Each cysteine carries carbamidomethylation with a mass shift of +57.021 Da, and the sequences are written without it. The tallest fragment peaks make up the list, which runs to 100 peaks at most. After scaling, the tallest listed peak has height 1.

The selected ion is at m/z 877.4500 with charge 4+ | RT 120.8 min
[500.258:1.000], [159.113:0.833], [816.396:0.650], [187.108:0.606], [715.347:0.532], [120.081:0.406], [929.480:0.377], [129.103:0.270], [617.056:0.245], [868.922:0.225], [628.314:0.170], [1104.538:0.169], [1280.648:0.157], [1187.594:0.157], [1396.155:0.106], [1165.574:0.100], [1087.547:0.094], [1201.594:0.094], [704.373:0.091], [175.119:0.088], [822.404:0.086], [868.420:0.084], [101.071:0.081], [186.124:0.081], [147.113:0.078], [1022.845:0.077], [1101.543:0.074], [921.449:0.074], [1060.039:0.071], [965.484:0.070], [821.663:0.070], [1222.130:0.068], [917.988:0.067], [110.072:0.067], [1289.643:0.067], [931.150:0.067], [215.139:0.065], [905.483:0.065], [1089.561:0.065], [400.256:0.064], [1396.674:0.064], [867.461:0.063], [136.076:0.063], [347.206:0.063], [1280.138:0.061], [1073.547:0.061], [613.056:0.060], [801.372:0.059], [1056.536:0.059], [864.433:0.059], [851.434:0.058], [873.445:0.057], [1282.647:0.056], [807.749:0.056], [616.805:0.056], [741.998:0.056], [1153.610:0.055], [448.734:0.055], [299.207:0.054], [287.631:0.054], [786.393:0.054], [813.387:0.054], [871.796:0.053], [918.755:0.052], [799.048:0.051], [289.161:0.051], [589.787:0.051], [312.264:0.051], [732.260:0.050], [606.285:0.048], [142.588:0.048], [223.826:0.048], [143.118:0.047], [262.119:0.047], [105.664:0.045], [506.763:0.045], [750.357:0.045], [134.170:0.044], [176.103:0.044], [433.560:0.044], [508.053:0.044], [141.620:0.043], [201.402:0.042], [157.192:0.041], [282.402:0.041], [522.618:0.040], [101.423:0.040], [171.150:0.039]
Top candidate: SVFGGLVNYFKSKPVETPPEQNGTLTSQPNNR via the M+1 peak (70%); alternatively SVFGGLVN[Deamidated]YFKSKPVETPPEQNGTLTSQPNNR (15%)
Interpreted peaks, taking the likeliest candidate: y1+ (175.119); y2+ (289.161); y4+ (500.258); y5+ (628.314); y6+ (715.347); y7+ (816.396); y8+ (929.480); y10+ (1087.547); y11+ (1201.594); b2+ (187.108); b26+++ (931.150); y9-H2O++ (506.763); y16-H2O++ (868.420); b12-NH3+ (1282.647); b24-H2O++ (1280.138); b24-NH3++ (1280.648); a2+ (159.113); internal TL (215.139); internal FGG (262.119); imm(Q) (101.071); imm(F) (120.081); imm(Y) (136.076); y16-H2O++ 13C (868.922)

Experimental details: The sample is from Homo sapiens. The sample: strain: K562; material: cytoplasmic fraction; extract: total protein; method: nanoLC-MS/MS Q Exactive Plus, data-dependent; fraction: unfractionated. Peptides were generated by digestion with trypsin. Fragmentation technique: HCD.